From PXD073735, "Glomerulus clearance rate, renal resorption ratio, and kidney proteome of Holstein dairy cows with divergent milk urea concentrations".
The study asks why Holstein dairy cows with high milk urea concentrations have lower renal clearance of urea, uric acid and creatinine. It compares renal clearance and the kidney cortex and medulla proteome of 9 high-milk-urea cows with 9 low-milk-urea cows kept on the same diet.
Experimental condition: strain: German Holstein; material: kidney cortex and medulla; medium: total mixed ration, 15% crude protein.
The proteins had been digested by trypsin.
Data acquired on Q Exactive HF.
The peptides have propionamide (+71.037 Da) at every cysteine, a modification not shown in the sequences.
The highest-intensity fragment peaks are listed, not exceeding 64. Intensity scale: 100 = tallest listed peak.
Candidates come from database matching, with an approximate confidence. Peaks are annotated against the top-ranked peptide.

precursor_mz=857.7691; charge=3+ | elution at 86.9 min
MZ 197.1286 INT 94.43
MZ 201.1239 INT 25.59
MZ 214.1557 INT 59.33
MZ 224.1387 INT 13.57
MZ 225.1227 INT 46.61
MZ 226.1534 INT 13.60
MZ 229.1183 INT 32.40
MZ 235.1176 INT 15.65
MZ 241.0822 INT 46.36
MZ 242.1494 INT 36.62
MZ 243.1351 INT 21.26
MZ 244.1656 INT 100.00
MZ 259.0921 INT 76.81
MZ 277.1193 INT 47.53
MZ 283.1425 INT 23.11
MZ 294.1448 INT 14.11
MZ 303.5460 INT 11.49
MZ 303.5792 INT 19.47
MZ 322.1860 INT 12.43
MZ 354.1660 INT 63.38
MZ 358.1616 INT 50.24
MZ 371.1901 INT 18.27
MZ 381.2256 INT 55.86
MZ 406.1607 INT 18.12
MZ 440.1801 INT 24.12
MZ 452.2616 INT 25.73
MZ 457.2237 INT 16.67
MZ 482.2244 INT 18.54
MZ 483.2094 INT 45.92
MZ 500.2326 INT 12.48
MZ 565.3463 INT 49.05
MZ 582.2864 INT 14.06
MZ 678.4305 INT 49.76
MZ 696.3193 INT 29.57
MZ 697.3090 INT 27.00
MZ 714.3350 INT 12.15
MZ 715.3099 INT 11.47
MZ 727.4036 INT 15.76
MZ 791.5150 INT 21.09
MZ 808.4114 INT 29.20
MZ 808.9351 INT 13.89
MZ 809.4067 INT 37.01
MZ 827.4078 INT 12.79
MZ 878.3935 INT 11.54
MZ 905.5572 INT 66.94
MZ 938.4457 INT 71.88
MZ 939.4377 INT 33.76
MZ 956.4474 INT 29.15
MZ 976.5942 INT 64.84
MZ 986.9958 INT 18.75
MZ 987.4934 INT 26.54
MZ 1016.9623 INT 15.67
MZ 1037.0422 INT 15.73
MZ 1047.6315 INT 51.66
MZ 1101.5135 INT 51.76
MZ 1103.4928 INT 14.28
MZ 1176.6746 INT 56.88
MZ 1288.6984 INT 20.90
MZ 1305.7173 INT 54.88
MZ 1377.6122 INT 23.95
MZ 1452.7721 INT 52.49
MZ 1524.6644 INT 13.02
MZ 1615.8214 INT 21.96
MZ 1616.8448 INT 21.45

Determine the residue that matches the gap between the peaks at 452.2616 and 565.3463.
The difference is 113.0847, which corresponds to leucine or isoleucine (L/I), residue mass 113.0841.

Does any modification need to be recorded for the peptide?
No, none to report.

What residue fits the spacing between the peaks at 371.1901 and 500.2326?
They sit 129.0425 apart, and that matches glutamate (E) (residue mass 129.0426).

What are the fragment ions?
244.1656 [y2 +PK], 381.2256 [y3 +H], 452.2616 [y4 +A], 565.3463 [y5 +L], 678.4305 [y6 +L], 791.5150 [y7 +L], 905.5572 [y8 +N], 976.5942 [y9 +A], 1047.6315 [y10 +A], 1176.6746 [y11 +E], 1305.7173 [y12 +E], 1452.7721 [y13 +F], 986.9958 [y17²⁺], 242.1494 [b2 +QL], 371.1901 [b3 +E], 500.2326 [b4 +E], 714.3350 [b6 +VD], 827.4078 [b7 +L], 956.4474 [b8 +E], 1524.6644 [b12], 226.1534 [y2-H2O], 1288.6984 [y12-NH3], 224.1387 [b2-H2O], 225.1227 [b2-NH3], 354.1660 [b3-NH3], 482.2244 [b4-H2O], 483.2094 [b4-NH3], 582.2864 [b5-NH3], 696.3193 [b6-H2O], 697.3090 [b6-NH3], 809.4067 [b7-H2O], 938.4457 [b8-H2O], 939.4377 [b8-NH3], 1101.5135 [b9-H2O], 1377.6122 [b11-H2O], 214.1557 [a2], 201.1239 [int. EV-CO], 229.1183 [int. EV], 235.1176 [int. HP], 241.0822 [int. EE-H2O], 243.1351 [int. LE], 259.0921 [int. EE], 277.1193 [int. FE], 322.1860 [int. LAH], 358.1616 [int. EEV], 406.1607 [int. FEE], 440.1801 [int. EYF], 987.4934 [y17²⁺ iso1]

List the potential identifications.
QLEEVDLEYFEEAANLLLAHPK
How sure: high

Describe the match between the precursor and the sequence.
Computed m/z 857.7708, giving -1.9 ppm error.

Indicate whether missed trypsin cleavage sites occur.
Zero.

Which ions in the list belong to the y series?
y2, y3, y4, y5, y6, y7, y8, y9, y10, y11, y12, y13 and y17.